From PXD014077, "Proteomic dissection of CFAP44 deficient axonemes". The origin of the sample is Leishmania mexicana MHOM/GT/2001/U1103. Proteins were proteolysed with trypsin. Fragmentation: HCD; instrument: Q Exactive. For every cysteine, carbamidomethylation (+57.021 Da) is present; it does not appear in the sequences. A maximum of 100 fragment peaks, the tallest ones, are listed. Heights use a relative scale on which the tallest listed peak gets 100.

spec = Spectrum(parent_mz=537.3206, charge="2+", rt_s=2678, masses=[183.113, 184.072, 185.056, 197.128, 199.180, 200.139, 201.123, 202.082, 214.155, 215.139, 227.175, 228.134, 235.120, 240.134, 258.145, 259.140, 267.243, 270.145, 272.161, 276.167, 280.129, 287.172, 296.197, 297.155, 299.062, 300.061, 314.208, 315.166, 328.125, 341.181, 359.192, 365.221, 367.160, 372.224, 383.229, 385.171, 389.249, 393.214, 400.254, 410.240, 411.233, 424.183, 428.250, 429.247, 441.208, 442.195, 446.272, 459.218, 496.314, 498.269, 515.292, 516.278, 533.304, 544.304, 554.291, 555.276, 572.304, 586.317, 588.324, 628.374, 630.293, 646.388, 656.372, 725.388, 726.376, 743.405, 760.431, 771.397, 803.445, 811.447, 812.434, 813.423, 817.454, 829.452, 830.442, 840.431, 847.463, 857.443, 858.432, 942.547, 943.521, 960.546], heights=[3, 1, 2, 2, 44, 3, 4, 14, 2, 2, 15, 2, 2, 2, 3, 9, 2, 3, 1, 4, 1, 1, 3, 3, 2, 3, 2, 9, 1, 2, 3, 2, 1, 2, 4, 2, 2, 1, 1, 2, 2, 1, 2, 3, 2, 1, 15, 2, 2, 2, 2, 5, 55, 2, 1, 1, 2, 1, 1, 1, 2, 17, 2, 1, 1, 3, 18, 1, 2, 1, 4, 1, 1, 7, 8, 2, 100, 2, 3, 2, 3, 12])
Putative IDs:
1. LLSNISGLTR 0.99
Modifications: none
Elemental formula: C46H84N14O15
Monoisotopic mass: 1072.6241 Da
Intensity explained: 84%
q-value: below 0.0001
Protein: Helicase ATP-binding domain-containing protein (LMXM_03_0690, E9AJV2)
Position in protein: 1980-1989
Fragment assignments: 183.113 (internal LS-H2O), 184.072 (internal SN-H2O), 197.128 (internal LT-H2O), 199.180 (a2+), 200.139 (internal NI-CO), 201.123 (internal LS), 202.082 (internal SN), 215.139 (internal LT), 227.175 (b2+), 228.134 (internal NI), 240.134 (internal ISG-H2O), 258.145 (internal ISG), 259.140 (y2-NH3+), 272.161 (internal GLT), 276.167 (y2+), 296.197 (b3-H2O+), 297.155 (internal LSN-H2O), 314.208 (b3+), 315.166 (internal LSN), 359.192 (internal SGLT), 372.224 (y3-NH3+), 389.249 (y3+), 400.254 (a4+), 410.240 (b4-H2O+), 428.250 (b4+), 429.247 (y4-NH3+), 446.272 (y4+), 515.292 (y5-H2O+), 516.278 (y5-NH3+), 533.304 (y5+), 646.388 (y6+), 743.405 (y7-NH3+), 760.431 (y7+), 829.452 (y8-H2O+), 830.442 (y8-NH3+), 847.463 (y8+), 943.521 (y9-NH3+), 960.546 (y9+)